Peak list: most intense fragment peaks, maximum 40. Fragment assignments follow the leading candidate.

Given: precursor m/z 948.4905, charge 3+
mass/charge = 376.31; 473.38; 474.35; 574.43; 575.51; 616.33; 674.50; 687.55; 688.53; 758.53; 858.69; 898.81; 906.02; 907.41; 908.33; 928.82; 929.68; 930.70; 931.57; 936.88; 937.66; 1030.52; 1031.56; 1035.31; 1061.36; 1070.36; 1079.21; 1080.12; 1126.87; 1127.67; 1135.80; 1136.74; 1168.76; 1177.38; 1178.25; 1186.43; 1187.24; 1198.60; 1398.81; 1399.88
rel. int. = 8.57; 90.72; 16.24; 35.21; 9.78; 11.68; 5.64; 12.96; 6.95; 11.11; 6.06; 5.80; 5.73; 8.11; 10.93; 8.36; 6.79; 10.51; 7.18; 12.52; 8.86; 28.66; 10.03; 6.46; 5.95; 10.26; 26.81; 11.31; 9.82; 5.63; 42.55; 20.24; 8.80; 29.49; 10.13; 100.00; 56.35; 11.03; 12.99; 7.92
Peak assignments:
y1 +K(+229.16): 376.31
y2 +P: 473.38
y3 +T: 574.43
y4 +L: 687.55
y5 +A: 758.53
y15 2+: 907.41
b5: 616.33
b9: 1030.52
b11 +PA: 1198.60
b13 +SI: 1398.81
b17 2+: 928.82
b20 2+ +TEA: 1079.21
b21 2+ +L: 1135.80
b22 2+ +T: 1186.43
b21-H2O 2+: 1126.87
b22-H2O 2+: 1177.38
y2 isotope: 474.35
y3 isotope: 575.51
y4 isotope: 688.53
b9 isotope: 1031.56
b13 isotope: 1399.88
Top candidate: (+42.01)-STTQRPESTPASINNQTTEALTPK(+229.16), 99%
Modifications: acetylation on the N-terminus and a TMT 6/10/11-plex tag on K24 | Formula: C116[13C]4H200N33[15N]O45 | Monoisotopic mass: 2842.4511 Da | Error: -0.5 ppm | Intensity explained: 70% | Cleavages seen: 10 of 23 | Measured neutral mass: 2842.450 Da | Residues whose order the peaks leave open: S1-R5, P6-T9, P10-A11, S12-I13, N14-T17, T18-E19

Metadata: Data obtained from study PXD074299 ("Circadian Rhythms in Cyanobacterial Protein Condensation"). Organism: Synechococcus elongatus PCC 7942 = FACHB-805. Experimental condition: strain: PCC 7942; time: dawn; extract: insoluble pellet fraction. Digestion was done with trypsin. Recorded with CID fragmentation (instrument: Orbitrap Fusion Lumos). MS2 resolution: low (0.5 m/z tolerance).